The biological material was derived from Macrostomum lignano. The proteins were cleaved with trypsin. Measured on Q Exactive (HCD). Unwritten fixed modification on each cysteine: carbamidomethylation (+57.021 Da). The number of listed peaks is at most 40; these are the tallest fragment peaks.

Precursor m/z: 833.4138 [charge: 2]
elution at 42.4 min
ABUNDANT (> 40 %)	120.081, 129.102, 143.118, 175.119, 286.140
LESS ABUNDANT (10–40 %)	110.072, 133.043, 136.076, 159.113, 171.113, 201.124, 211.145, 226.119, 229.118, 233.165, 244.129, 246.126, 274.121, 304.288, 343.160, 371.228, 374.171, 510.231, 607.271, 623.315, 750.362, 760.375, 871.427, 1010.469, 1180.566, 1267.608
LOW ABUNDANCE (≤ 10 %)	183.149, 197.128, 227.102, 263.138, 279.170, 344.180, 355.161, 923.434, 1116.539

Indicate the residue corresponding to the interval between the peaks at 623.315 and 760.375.
It works out to 137.060, which fits histidine (H) (residue mass 137.059).

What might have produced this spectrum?
GLDISGISYHIGYDR (very high)

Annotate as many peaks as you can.
| m/z | ion |
|---|---|
| 110.072 | imm. H |
| 136.076 | imm. Y |
| 143.118 | a2 |
| 171.113 | b2 |
| 175.119 | y1 |
| 201.124 | internal IS |
| 229.118 | internal LD |
| 286.140 | b3 |
| 371.228 | internal ISGI |
| 510.231 | y4 |
| 623.315 | y5 |
| 760.375 | y6 |
| 923.434 | y7 |
| 1010.469 | y8 |
| 1180.566 | y10 |
| 1267.608 | y11 |

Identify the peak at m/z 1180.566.
At m/z 1180.566: y10, corresponding to the last 10 residues (GISYHIGYDR), charge 1+.

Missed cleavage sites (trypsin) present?
No missed sites.

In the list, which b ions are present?
b2 and b3.

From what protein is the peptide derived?
FAD-binding PCMH-type domain-containing protein (A0A1I8GWF4), residues 970 to 984; number of other genes with the same peptide: 5.